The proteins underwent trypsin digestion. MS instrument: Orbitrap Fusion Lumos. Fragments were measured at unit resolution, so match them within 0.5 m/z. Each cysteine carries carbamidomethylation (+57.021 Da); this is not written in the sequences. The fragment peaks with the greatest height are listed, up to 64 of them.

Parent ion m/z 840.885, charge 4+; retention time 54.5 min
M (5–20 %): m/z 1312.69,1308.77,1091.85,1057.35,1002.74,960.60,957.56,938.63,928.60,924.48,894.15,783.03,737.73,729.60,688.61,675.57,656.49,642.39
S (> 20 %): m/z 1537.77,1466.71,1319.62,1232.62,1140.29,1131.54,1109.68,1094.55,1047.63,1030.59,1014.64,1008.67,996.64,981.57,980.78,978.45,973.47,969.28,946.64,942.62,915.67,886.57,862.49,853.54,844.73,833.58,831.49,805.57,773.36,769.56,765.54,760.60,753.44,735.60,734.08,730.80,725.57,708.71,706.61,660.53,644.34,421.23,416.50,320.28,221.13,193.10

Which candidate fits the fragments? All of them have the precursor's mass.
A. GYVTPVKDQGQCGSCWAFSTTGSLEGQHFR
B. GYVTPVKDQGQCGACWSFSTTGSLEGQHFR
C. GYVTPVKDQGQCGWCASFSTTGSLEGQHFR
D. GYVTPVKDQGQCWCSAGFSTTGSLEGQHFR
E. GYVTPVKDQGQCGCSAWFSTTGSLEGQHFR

A
b and y ions matched: 25 for A, 21 for B, 21 for C, 22 for D and 22 for E.

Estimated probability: 99%
Ions assigned:
y5: 644.34
y6 +E: 773.36
y7 +L: 886.57
y8 +S: 973.47
y9 +G: 1030.59
y10 +T: 1131.54
y11 +T: 1232.62
y12 +S: 1319.62
y12²⁺: 660.53
y13 +F: 1466.71
y13²⁺: 734.08
y14 +A: 1537.77
y14²⁺: 769.56
y15²⁺ +W: 862.49
y16²⁺ +C: 942.62
y18²⁺ +GS: 1014.64
y19²⁺ +C: 1094.55
y23²⁺: 1308.77
y24³⁺ +K: 915.67
y26³⁺ +PV: 980.78
y28³⁺ +VT: 1047.63
b2 +GY: 221.13
b3 +V: 320.28
b4 +T: 421.23
y15-H2O²⁺: 853.54
a2: 193.10